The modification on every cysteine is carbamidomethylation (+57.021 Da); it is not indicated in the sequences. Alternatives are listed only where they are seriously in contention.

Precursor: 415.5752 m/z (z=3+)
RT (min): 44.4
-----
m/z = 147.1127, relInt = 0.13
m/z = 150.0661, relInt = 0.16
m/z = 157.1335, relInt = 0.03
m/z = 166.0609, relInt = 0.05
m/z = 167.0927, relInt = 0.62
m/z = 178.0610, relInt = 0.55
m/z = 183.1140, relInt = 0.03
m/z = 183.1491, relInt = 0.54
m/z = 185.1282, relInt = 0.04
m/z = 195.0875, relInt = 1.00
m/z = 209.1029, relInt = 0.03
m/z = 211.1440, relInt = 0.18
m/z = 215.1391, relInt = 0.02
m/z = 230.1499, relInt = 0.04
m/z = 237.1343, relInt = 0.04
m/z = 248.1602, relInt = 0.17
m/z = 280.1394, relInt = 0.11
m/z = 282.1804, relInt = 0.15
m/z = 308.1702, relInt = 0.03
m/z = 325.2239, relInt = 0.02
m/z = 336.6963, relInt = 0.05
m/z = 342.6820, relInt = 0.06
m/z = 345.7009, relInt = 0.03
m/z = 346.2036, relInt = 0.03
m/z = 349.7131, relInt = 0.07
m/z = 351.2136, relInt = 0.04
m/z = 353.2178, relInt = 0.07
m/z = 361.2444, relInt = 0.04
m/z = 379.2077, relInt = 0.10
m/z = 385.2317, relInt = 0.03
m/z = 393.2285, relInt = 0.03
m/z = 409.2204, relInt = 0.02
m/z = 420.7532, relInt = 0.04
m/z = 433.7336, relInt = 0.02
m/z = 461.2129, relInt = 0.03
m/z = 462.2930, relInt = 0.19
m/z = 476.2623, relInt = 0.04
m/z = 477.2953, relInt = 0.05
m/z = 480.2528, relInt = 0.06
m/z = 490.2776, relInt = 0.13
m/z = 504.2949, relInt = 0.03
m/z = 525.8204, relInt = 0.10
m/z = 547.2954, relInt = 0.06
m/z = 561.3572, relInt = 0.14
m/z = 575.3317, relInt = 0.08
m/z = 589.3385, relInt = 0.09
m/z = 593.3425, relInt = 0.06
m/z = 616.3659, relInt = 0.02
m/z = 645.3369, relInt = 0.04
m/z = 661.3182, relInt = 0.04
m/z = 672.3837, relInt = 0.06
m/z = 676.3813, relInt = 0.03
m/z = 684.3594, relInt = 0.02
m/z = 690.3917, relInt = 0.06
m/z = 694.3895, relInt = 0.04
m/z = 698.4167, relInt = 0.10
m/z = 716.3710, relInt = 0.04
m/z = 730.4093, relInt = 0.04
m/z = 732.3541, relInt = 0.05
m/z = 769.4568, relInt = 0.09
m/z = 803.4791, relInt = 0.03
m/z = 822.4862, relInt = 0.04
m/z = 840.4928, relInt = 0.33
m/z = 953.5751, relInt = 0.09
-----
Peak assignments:
147.1127 → y1
157.1335 → internal IA-CO
167.0927 → a2
183.1491 → internal PI-CO
185.1282 → internal IA
195.0875 → b2
209.1029 → internal AH
211.1440 → internal PI
215.1391 → internal TL
230.1499 → y2-H2O
237.1343 → internal HV
248.1602 → y2
280.1394 → internal AAH
282.1804 → internal PIA
308.1702 → internal AHV
342.6820 → b7^2
349.7131 → y6^2
353.2178 → internal PIAA
361.2444 → y3
379.2077 → internal AAHV
385.2317 → y7^2
409.2204 → internal AHVT
420.7532 → y8^2
433.7336 → b9-H2O^2
462.2930 → y4
476.2623 → b5
477.2953 → y9^2
490.2776 → b10-H2O^2
525.8204 → y10^2
547.2954 → b6
561.3572 → y5
684.3594 → b7
698.4167 → y6
769.4568 → y7
822.4862 → y8-H2O
840.4928 → y8
953.5751 → y9
Peptide: GHPIAAHVTLTK
Chance of being right: 99%
Modified residues: none; Chemical formula: C56H93N17O15; Theoretical neutral mass: 1243.7037 Da; Mass error: +0.1 ppm; Explained intensity: 73%; Order not shown by the fragments: G1-H2

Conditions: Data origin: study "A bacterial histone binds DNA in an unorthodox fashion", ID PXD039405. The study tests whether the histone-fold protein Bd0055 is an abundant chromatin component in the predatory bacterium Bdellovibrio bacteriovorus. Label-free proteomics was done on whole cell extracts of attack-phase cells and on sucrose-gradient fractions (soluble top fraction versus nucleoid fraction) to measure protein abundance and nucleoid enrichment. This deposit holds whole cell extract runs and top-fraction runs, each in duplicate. Conditions of this sample: organism: Bdellovibrio bacteriovorus; material: cells; extract: whole cell extract; method: Q Exactive, HCD, 120 min gradient. Protease: trypsin. Fragmentation | HCD.